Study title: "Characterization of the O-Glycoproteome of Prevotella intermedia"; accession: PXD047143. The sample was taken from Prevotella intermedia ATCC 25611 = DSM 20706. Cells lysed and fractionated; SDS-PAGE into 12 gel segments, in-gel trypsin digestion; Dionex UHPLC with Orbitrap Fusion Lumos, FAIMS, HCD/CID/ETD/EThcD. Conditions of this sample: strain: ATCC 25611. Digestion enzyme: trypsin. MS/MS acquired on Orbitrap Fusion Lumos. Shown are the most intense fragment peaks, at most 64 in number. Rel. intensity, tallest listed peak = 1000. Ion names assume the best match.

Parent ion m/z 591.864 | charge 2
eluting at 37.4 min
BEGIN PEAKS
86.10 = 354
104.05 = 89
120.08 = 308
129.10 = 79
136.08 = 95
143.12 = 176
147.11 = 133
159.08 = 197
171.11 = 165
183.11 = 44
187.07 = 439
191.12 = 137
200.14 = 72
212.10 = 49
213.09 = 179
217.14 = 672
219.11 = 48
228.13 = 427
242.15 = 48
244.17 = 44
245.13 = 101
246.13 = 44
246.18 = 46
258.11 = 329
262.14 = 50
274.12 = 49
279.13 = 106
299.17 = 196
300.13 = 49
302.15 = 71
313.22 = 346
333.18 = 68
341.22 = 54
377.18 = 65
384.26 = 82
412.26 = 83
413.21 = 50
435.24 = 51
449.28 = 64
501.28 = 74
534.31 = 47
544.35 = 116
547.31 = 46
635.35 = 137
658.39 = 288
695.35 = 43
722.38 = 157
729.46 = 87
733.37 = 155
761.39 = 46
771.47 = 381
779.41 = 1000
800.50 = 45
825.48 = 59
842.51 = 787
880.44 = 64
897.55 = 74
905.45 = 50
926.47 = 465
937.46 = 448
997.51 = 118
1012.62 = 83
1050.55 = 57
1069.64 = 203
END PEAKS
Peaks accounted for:
147.11  y1+
246.18  y2+
544.35  y5+
658.39  y6+
771.47  y7+
842.51  y8+
1012.62  y10+
1069.64  y11+
171.11  b2+
228.13  b3+
341.22  b4+
412.26  b5+
129.10  y1-H2O+
825.48  y8-NH3+
143.12  a2+
200.14  a3+
313.22  a4+
384.26  a5+
242.15  int(GIA)
299.17  int(ALN)
300.13  int(NGQ)
413.21  int(LNGQ)
86.10  imm. L/I
Candidate: LGGIALNGQLVK
Assignment confidence: 99%
Modifications: none
Theoretical neutral mass: 1181.7132 Da
Explained intensity: 40%
Precursor neutral mass: 1181.713 Da
Probably mixed in: MIGFGETIADK/2 at m/z 591.30, with b2+ 245.13, y2+ 262.14, b3+ 302.15, y3+ 333.18, y5+ 547.31, y7+ 733.37, y8+ 880.44, y9+ 937.46, y10+ 1050.55